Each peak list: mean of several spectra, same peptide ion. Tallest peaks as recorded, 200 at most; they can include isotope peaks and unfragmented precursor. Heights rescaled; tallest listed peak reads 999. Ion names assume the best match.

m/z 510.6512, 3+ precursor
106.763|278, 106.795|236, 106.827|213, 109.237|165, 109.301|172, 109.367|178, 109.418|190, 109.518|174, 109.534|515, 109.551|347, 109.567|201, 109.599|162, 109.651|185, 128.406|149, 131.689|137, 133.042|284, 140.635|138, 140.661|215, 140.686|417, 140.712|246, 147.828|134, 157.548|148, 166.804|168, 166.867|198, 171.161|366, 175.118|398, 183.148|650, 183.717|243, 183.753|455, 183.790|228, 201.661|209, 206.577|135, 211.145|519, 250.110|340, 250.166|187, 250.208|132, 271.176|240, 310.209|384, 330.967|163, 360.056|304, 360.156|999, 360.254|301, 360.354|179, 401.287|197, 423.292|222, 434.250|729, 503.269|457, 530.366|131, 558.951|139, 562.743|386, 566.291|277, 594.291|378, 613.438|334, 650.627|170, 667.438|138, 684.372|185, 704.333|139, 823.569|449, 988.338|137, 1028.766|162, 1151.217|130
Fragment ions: 133.042 immonium C(cam), 175.118 y1, 271.176 y2-NH3, 401.287 y3, 434.250 b1, 566.291 a2, 594.291 b2, 613.438 y5, 823.569 y7
Matches:
  [iTRAQ8plex]-EC[Carbamidomethyl]LPLVLIIR, probability 0.99
Molecular formula: C63[13C]7H124N17[15N]O17S | Explained intensity: 20% | Backbone bonds with an ion: 6 of 9

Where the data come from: The biological material was derived from Arabidopsis thaliana. Dissociation method: HCD.